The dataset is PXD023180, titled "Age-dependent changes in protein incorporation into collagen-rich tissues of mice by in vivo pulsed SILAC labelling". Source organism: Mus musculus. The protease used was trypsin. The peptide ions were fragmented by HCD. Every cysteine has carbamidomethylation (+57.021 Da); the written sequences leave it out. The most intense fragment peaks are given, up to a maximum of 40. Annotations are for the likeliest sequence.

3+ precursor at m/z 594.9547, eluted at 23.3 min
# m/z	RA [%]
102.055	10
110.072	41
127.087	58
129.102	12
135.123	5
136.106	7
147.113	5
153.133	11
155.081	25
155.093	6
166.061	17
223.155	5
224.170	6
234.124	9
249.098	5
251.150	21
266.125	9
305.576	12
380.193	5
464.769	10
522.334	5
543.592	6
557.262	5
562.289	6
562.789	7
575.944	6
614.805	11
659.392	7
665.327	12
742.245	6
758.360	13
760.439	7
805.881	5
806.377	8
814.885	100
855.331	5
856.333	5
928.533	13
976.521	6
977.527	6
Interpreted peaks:
m/z 153.133: y1 +K(+6.02)
m/z 224.170: y2 +A
m/z 522.334: y5 +NAL
m/z 659.392: y6 +H
m/z 760.439: y7 +T
m/z 928.533: y9 +PA
m/z 464.769: y9++
m/z 557.262: y15+++
m/z 251.150: b2 +IH
m/z 380.193: b3 +E
m/z 855.331: b7
m/z 135.123: y1-H2O
m/z 136.106: y1-NH3
m/z 223.155: a2
m/z 102.055: E immonium
m/z 110.072: H immonium
m/z 856.333: b7 iso1
Likeliest peptide: IHEGCEEPATHNALAK(+6.02)
Estimated probability: 0.99
Competing matches: none
PTMs: a heavy SILAC label on K16; Matched intensity: 32%; Bond coverage: 9 of 15; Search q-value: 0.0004; Precursor neutral mass: 1781.842 Da; Residues whose order the peaks leave open: G4-E7, P8-A9, N12-L14